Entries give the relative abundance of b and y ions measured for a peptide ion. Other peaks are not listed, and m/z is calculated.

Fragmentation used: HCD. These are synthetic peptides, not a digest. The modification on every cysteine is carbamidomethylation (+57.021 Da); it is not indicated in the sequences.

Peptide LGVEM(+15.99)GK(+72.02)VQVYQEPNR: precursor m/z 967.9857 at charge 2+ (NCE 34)
171.11 10 b2
175.12 36 y1
270.18 12 b3
386.21 58 y3
515.26 26 y4
643.32 26 y5
803.40 13 b7
806.38 82 y6
905.45 41 y7
1033.51 100 y8
1132.57 92 y9
1332.69 15 y10
1389.71 61 y11
1536.75 15 y12

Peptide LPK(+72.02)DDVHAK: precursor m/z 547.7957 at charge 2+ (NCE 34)
147.11 34 y1
211.14 2 b2
218.15 15 y2
355.21 6 y3
411.26 3 b3
439.22 7 b7^2
454.28 10 y4
491.25 100 y8^2
569.30 4 y5
684.33 12 y6
740.38 4 b6
877.44 3 b7
884.45 21 y7
948.48 2 b8
981.50 13 y8

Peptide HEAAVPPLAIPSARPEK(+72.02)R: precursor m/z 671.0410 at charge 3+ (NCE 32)
175.12 10 y1
205.10 3 b4^2
267.11 40 b2
303.16 2 b6^2
338.15 12 b3
351.68 2 b7^2
375.24 11 y2
409.18 23 b4
443.74 1 b9^2
506.78 1 y8^2
508.25 32 b5
563.32 1 y9^2
592.33 1 b12^2
601.33 1 y4
605.30 1 b6
655.38 3 y11^2
703.91 10 y12^2
705.90 1 b14^2
752.44 100 y13^2
757.43 1 y5
801.97 14 y14^2
815.44 1 b8
818.94 1 b16^2
837.49 11 y15^2
873.01 41 y16^2
886.48 1 b9
915.50 1 y7
937.53 19 y17^2
1012.55 5 y8
1125.64 1 y9
1196.67 1 y10
1309.76 1 y11
1503.86 1 y13

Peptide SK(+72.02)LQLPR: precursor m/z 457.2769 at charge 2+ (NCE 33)
175.12 8 y1
257.16 1 y4^2
272.17 23 y2
288.16 32 b2
313.70 1 y5^2
385.26 15 y3
401.24 8 b3
413.76 1 y6^2
513.31 40 y4
529.30 1 b4
626.40 100 y5
642.38 1 b5
826.51 3 y6

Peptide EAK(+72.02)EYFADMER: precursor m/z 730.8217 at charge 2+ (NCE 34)
175.12 51 y1
201.09 5 b2
304.16 6 y2
401.20 37 b3
435.20 39 y3
550.23 15 y4
621.27 33 y5
768.33 68 y6
931.40 100 y7
1060.44 79 y8
1260.56 9 y9